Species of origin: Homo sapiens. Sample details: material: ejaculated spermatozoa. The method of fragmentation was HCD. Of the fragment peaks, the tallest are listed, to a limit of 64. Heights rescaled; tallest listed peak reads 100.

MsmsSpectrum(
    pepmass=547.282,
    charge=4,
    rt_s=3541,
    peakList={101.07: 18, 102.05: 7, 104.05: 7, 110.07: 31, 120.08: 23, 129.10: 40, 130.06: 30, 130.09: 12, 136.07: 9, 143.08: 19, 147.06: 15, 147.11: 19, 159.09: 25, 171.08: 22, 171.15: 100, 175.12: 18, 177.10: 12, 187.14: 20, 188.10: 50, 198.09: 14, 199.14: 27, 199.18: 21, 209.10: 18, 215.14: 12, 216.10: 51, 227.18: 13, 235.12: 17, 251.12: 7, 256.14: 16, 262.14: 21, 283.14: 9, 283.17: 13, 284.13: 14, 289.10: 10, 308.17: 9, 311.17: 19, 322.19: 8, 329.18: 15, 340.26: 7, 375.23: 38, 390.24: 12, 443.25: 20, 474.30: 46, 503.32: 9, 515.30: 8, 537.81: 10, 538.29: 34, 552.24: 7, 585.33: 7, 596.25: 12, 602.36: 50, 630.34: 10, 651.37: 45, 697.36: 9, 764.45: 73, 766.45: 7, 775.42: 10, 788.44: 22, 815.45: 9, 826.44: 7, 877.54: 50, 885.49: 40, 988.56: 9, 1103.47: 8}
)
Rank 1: IVGGC(+57.02)VAHPHSWPWQVSLR - probable, 90%
Modified residues: carbamidomethylation on C5
Chemical formula: C100H148N30O24S
Theoretical neutral mass: 2185.1003 Da
From protein: Apolipoprotein(a) (LPA, P08519)
Location: 1820-1838
Species: Homo sapiens
Neutral mass: 2185.099 Da
Residues whose order the peaks leave open: I1-W12, S17-L18
Ion assignments:
mz,ion
101.07,imm Q
110.07,imm H
159.09,imm W
175.12,y1
308.17,int(VAH)
375.23,y3
443.25,y7(2+)
474.30,y4
585.33,y5-NH3
602.36,y5
788.44,y6
885.49,y7